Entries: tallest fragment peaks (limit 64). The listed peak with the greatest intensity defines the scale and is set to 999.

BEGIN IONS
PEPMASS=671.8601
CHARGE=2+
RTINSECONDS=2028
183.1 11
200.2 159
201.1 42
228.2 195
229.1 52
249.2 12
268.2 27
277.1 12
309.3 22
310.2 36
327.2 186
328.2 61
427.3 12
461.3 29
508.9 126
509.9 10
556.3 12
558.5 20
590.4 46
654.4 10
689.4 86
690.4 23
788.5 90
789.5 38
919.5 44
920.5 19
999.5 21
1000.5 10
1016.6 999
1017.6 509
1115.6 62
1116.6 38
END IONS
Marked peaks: 200.2 [a2]; 228.2 [b2]; 309.3 [b3-H2O]; 310.2 [b3-NH3]; 327.2 [b3]; 461.3 [y4]; 508.9 [y9++]; 590.4 [y5]; 654.4 [b6]; 689.4 [y6]; 690.4 [y6 iso1]; 788.5 [y7]; 789.5 [y7 iso1]; 919.5 [y8]; 920.5 [y8 iso1]; 999.5 [y9-NH3]; 1000.5 [y9-NH3 iso1]; 1016.6 [y9]; 1017.6 [y9 iso1]; 1115.6 [y10]; 1116.6 [y10 iso1]
Candidate sequences: {"NLVPMVVEQTGR": "99%"}
Modifications: none; Chemical formula: C57H99N17O18S; Explained intensity: 91%; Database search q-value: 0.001; Peptide ends: one end was not made by the enzyme

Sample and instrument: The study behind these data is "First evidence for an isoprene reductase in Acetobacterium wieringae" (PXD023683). Recorded for this sample: organism: enrichment culture (Acetobacterium wieringae and Comamonas sp.); material: cells; medium: H2/bicarbonate minimal medium; treatment: no isoprene; time: 10 days. The protease used was trypsin. The instrument in this experiment was Orbitrap Fusion Lumos; ions were fragmented by HCD. Low-resolution MS/MS; allow 0.5 m/z on fragment masses.